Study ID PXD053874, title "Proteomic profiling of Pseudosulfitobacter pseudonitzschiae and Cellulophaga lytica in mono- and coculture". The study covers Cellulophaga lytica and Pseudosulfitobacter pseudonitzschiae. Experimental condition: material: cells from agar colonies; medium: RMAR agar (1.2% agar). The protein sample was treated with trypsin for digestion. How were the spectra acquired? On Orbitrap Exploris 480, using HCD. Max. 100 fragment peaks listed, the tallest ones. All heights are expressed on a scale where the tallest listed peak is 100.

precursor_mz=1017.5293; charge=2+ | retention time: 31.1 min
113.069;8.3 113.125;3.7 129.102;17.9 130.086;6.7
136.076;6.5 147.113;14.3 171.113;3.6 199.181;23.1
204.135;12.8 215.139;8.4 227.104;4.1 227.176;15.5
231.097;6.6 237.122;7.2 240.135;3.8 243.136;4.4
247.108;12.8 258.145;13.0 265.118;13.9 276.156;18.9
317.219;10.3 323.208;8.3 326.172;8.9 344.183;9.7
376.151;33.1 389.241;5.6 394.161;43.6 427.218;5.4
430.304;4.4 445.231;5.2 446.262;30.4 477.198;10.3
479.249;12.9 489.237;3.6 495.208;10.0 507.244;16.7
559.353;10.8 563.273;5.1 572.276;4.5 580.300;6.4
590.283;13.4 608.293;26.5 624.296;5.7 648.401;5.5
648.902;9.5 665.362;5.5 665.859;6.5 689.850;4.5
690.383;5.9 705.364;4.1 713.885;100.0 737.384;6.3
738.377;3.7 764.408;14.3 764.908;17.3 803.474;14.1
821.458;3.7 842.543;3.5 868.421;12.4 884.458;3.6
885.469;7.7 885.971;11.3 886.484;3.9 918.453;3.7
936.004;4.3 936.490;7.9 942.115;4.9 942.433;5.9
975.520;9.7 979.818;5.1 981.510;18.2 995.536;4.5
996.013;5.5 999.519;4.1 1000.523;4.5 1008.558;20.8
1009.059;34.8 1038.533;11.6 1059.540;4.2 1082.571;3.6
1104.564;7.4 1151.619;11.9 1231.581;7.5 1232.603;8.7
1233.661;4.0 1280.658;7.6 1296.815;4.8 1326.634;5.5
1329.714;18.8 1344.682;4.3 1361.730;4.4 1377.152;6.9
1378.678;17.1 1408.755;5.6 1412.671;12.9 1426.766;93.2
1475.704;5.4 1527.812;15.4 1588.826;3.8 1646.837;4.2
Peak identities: 129.102 y1-18; 130.086 y1-17; 136.076 Imm-Y; 147.113 y1; 171.113 int. IG; 215.139 int. IT; 231.097 int. TE; 237.122 a2; 243.136 int. EI; 247.108 b2-18; 258.145 y2-18; 265.118 b2; 276.156 y2; 323.208 int. PPK; 326.172 int. TEI-18; 344.183 int. TEI; 376.151 b3-18; 389.241 y3; 394.161 b3; 445.231 int. TEIT; 446.262 y4; 479.249 a4; 489.237 b4-18; 507.244 b4; 559.353 y5; 580.300 a5; 590.283 b5-18; 608.293 b5; 624.296 int. PPKEGD; 665.362 y12^2+; 665.859 y12^2+ M+1; 690.383 y6; 705.364 y13-17^2+; 713.885 y13^2+; 764.408 y14^2+; 764.908 y14^2+ M+1; 803.474 y7; 885.469 y16^2+; 885.971 y16^2+ M+1; 936.004 y17^2+; 975.520 y9; 1059.540 b9; 1104.564 y10; 1231.581 b11; 1329.714 y12; 1344.682 b12; 1408.755 y13-18; 1426.766 y13; 1475.704 b13; 1527.812 y14
Potential peptides:
#1 YTEITPPKEGDLMIGIEK	high
Mods: none; Elemental formula: C91H148N20O30S; Mass error: +2.4 ppm; Intensity explained: 65%; From protein: S1/P1 nuclease (Celly_0503, F0RA09); Position in protein: 88-105; Organism: Cellulophaga lytica; Neutral mass: 2033.044 Da; Residues whose order the peaks leave open: P7-K8, G10-D11